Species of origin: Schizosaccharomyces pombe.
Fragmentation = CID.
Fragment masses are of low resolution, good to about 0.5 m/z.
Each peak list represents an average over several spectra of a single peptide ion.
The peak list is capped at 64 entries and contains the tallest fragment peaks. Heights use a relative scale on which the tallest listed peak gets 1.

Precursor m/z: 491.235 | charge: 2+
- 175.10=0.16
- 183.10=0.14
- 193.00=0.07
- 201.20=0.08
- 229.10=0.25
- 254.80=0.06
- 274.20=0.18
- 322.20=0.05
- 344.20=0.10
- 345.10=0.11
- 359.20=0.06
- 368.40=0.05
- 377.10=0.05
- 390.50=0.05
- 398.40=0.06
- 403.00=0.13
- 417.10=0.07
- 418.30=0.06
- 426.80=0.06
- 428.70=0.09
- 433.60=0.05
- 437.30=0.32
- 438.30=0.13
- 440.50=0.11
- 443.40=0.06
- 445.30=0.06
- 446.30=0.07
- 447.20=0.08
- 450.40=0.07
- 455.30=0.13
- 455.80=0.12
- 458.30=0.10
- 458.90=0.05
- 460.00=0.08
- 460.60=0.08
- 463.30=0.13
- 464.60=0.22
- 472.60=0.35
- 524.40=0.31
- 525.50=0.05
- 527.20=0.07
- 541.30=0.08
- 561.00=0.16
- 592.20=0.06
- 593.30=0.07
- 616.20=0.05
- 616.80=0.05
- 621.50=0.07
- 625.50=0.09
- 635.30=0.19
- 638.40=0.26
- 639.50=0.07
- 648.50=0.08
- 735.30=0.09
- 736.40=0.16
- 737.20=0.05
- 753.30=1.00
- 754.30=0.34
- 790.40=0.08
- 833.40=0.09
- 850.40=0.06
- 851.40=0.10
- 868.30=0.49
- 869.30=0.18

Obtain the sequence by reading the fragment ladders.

Precursor at m/z 491.235 and 2+, hence neutral mass 980.455 Da.

Here is the y series, read from the C-terminus and starting from water plus a proton (19.018):
y1 175.10: +156.08 = R
y2 274.20: +99.10 = V
y3 437.30: +163.10 = Y
y4 524.40: +87.10 = S
y5 638.40: +114.00 = N
y6 753.30: +114.90 = D
y7 868.30: +115.00 = D
From: last y ion; to: whole peptide (MH+); difference: 113.16 = L/I

b ladder, read from the N-terminal end, beginning with a proton (1.007):
b2 229.10: +228.09 = tentatively D + L/I, or E + V, or M + P, or N + N, order unknown
b3 344.20: +115.10 = D
b4 458.30: +114.10 = N

We match the spectrum to IDDNSYVR, calculated mass 980.456 Da. Telling L from I takes more than these masses.

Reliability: secure
Interpreted peaks: y(1) = 175.10, a(2) = 201.20, b(2) = 229.10, y(2) = 274.20, b(3) = 344.20, y(3) = 437.30, b(4) = 458.30, y(4) = 524.40, y(4) M+1 = 525.50, b(5)-H2O = 527.20, y(5) = 638.40, y(5) M+1 = 639.50, y(6)-NH3 = 736.40, y(6) = 753.30, y(6) M+1 = 754.30, b(7)-NH3 = 790.40, y(7)-H2O = 850.40, y(7)-NH3 = 851.40, y(7) = 868.30, y(7) M+1 = 869.30